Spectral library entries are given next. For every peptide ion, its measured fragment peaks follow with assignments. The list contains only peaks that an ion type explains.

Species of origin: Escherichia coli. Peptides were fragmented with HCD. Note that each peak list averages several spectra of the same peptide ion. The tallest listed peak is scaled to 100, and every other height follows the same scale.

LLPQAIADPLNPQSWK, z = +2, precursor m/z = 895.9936
129.103|33 <y1-H2O+>
199.182|13 <a2+>
297.158|79 <PQA internal>
523.330|14 <b5+>
645.340|58 <y5+>
759.383|16 <y6+>
782.915|32 <y14++>
969.522|100 <y8+>
1084.551|34 <y9+>
1155.589|57 <y10+>
1268.674|27 <y11+>
1339.713|37 <y12+>
Assignment confidence: secure

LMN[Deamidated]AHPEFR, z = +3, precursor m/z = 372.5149
104.053|9 <immonium M>
110.072|41 <immonium H>
175.119|8 <y1+>
181.109|4 <AH-CO internal>
209.104|14 <AH internal>
217.137|20 <a2+>
247.075|6 <MN[Deamidated] internal>
274.645|8 <y4++>
305.161|3 <y2-NH3+>
322.188|28 <y2+>
324.130|13 <N[Deamidated]AH internal>
334.169|5 <y5-H2O++>
343.174|29 <y5++>
378.693|10 <y6++>
436.206|21 <y7++>
451.230|5 <y3+>
455.174|5 <MN[Deamidated]AH internal>
501.727|12 <y8++>
531.257|6 <y4-NH3+>
548.283|100 <y4+>
685.341|11 <y5+>
756.381|5 <y6+>
871.407|9 <y7+>
Assignment confidence: secure